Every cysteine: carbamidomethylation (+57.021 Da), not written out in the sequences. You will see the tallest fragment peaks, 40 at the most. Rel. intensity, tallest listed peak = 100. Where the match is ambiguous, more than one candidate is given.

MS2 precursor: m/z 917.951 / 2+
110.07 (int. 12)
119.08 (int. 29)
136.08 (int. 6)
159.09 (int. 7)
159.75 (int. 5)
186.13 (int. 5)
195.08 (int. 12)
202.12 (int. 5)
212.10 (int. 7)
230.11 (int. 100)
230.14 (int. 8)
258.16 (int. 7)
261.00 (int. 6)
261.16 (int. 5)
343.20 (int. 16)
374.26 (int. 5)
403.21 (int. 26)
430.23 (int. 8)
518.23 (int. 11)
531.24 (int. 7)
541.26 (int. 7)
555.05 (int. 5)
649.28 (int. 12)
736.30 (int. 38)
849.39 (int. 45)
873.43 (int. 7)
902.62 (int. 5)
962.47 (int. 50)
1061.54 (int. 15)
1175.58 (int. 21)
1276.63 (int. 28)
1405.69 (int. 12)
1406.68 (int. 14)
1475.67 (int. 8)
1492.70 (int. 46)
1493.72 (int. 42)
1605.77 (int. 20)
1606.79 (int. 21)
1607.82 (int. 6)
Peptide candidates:
- TQISETNVILSMDNNR, confident, 99%
PTMs: none | Chemical formula: C74H127N23O29S | Matched intensity: 72% | Backbone bonds with an ion: 12 of 15 | Protein match: Keratin, type II cytoskeletal 1 (KRT1, P04264) | Residues: 328-343 | Protein's organism: Homo sapiens | Peptide ends: one end was not made by the enzyme | Order not fixed by the main ion series: T1-Q2, N14-R16
Annotation:
202.12,a2
212.10,b2-H2O
230.11,b2
343.20,b3
403.21,y3
430.23,b4
518.23,y4
541.26,b5-H2O
649.28,y5
736.30,y6
849.39,y7
873.43,b8
962.47,y8
1061.54,y9
1175.58,y10
1276.63,y11
1405.69,y12
1406.68,y12 M+1
1475.67,y13-NH3
1492.70,y13
1605.77,y14

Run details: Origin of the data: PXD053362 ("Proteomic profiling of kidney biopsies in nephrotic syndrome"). organism=Homo sapiens. Sample conditions: material: laser-microdissected kidney biopsy tissue (FFPE); clinical group: idiopathic nephrotic syndrome. Proteins were digested with trypsin. For these measurements the instrument was Orbitrap Exploris 480 and fragmentation was done by HCD.